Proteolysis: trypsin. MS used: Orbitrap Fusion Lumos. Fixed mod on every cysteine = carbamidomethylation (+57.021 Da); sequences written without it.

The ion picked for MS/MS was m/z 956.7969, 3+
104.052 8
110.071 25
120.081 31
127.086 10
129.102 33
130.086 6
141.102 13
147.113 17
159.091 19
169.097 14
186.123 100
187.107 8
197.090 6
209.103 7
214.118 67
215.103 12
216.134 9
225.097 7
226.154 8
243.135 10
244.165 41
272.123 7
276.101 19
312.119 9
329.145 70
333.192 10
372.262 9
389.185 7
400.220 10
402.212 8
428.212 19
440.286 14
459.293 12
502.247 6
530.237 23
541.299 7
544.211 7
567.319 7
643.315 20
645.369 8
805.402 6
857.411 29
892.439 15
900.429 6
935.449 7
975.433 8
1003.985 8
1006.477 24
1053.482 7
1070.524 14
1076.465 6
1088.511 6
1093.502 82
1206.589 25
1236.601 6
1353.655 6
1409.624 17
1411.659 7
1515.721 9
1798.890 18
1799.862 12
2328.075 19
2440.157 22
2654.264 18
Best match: NVDVLSFSHAPSFNFLSNSCWSKPK (prob. 99%)
Modifications: only the fixed ones
Calculated mass: 2867.3701 Da
Mass error: -0.4 ppm
Matched intensity: 74%
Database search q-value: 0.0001
Neutral mass: 2867.369 Da
Order taken from the database: N1-V2, S6-S8, P11-N14
Peaks accounted for:
104.052 8 n/a
110.071 25 immonium H
120.081 31 immonium F
127.086 10 n/a
129.102 33 y1-H2O
130.086 6 y1-NH3
141.102 13 AP-CO internal
147.113 17 y1
159.091 19 immonium W
169.097 14 AP internal
186.123 100 a2
187.107 8 VD-CO internal
197.090 6 b2-NH3
209.103 7 HA internal
214.118 67 b2
215.103 12 VD internal
216.134 9 SK internal
225.097 7 SH internal
226.154 8 y2-H2O
243.135 10 n/a
244.165 41 y2
272.123 7 n/a
276.101 19 n/a
312.119 9 b3-NH3
329.145 70 b3
333.192 10 n/a
372.262 9 y3
389.185 7 n/a
400.220 10 a4
402.212 8 WSK internal
428.212 19 b4
440.286 14 n/a
459.293 12 y4
502.247 6 n/a
530.237 23 n/a
541.299 7 b5
544.211 7 n/a
567.319 7 n/a
643.315 20 n/a
645.369 8 y5
805.402 6 y6
857.411 29 n/a
892.439 15 y7
900.429 6 n/a
935.449 7 y16²⁺
975.433 8 n/a
1003.985 8 y17²⁺
1006.477 24 y8
1053.482 7 b10-NH3
1070.524 14 b10
1076.465 6 y9-NH3
1088.511 6 n/a
1093.502 82 y9
1206.589 25 y10
1236.601 6 b12-H2O
1353.655 6 y11
1409.624 17 n/a
1411.659 7 n/a
1515.721 9 b14
1798.890 18 n/a
1799.862 12 n/a
2328.075 19 y20
2440.157 22 n/a
2654.264 18 n/a